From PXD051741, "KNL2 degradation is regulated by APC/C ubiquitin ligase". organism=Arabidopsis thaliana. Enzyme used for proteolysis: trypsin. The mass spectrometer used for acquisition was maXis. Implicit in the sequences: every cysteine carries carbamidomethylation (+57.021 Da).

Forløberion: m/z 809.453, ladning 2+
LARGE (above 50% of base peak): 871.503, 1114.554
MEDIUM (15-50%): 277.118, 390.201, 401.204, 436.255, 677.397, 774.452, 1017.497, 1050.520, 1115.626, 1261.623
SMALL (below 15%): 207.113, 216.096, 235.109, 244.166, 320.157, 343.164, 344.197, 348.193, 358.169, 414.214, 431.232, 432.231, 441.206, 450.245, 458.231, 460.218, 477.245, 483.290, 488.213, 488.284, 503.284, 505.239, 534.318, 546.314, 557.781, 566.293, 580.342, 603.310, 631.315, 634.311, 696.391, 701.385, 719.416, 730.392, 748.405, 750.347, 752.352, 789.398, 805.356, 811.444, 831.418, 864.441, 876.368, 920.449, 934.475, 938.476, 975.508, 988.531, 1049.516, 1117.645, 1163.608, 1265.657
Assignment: FELLPFPPPPPPAAK
Match confidence: 0.99
Modified residues: none
Bond coverage: 8 of 14
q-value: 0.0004
Observed mass: 1616.891 Da
Annotated peaks: 277.118 = b2 | 390.201 = b3 | 436.255 = y9++ | 483.290 = y5 | 503.284 = b4 | 580.342 = y6 | 677.397 = y7 | 774.452 = y8 | 871.503 = y9 | 1115.626 = y11